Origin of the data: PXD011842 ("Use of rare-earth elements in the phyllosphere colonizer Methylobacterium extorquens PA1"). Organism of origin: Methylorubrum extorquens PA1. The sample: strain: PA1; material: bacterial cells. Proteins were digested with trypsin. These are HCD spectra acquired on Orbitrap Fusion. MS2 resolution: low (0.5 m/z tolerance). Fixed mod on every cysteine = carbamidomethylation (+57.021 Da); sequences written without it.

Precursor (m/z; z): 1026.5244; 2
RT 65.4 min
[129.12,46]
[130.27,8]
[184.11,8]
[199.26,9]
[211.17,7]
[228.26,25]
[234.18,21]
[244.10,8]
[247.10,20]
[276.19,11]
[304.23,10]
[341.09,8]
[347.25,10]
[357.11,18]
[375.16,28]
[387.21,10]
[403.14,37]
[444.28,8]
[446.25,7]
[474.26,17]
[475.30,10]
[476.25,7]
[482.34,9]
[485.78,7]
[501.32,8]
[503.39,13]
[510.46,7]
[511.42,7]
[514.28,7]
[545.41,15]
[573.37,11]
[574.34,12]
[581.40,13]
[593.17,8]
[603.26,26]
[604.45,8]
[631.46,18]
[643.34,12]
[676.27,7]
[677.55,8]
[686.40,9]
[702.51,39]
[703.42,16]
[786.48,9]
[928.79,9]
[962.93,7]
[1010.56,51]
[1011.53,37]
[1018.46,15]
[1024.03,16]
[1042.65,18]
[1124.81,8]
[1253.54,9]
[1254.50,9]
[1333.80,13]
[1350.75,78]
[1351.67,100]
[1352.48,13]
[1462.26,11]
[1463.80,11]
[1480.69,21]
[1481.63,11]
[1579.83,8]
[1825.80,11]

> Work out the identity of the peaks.
y2 +SK (234.18), y4 +FE (510.46), y5 +A (581.40), y10 (1010.56), y12 +NE (1253.54), y13 +P (1350.75), b2 +VK (228.26), b4 +FV (474.26), b5 +V (573.37), b6 +E (702.51), b9 +PNE (1042.65), y1-H2O (129.12), b2-NH3 (211.17), a3 (347.25), a4 (446.25), a5 (545.41), b6+i (703.42), y10+i (1011.53)

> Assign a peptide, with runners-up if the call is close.
VKFVVEPNEPGAGFAFESK (99%)